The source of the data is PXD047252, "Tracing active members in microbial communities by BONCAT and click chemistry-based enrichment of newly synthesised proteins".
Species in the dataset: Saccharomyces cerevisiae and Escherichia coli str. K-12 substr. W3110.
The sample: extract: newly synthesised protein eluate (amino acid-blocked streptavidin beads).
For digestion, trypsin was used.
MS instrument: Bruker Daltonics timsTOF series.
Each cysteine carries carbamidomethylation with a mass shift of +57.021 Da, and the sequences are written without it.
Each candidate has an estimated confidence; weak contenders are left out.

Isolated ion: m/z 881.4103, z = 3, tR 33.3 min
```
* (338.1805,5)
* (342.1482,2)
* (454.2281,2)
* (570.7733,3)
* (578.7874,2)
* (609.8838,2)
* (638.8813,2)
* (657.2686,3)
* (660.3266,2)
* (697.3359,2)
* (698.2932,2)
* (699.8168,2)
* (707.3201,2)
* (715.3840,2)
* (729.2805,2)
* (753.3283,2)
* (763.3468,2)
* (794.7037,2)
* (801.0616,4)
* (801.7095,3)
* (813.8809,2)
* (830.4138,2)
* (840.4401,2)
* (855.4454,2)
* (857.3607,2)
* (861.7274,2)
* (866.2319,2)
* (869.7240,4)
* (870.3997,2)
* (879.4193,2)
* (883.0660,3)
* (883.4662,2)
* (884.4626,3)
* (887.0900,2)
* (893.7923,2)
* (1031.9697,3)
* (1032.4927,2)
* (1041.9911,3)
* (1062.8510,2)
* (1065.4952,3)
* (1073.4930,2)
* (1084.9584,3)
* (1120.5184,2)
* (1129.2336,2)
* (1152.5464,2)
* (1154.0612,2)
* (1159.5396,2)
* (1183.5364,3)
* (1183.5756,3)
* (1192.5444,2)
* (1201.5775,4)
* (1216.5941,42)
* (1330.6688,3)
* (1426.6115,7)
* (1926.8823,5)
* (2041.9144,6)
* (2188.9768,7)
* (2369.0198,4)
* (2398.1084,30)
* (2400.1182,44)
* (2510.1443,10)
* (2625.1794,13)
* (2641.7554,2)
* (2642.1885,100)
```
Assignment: DQPIFDYHCHLPPQQIAEDYR
Confidence: 90%
Modified residues: only the fixed ones
Calculated mass: 2641.2020 Da
Intensity explained: 48%
Bonds covered: 7 of 20
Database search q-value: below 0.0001
Source protein: Uronate isomerase (uxaC, Q8XAI7)
Taxon: Escherichia coli
Observed mass: 2641.209 Da
Peak identities: 338.1805 is y2, 454.2281 is b4, 657.2686 is b10++, 753.3283 is b12-H2O++, 813.8809 is y13++, 1216.5941 is y10, 1426.6115 is b11, 1926.8823 is y15, 2041.9144 is y16, 2188.9768 is y17, 2510.1443 is y20-NH3, 2642.1885 is parent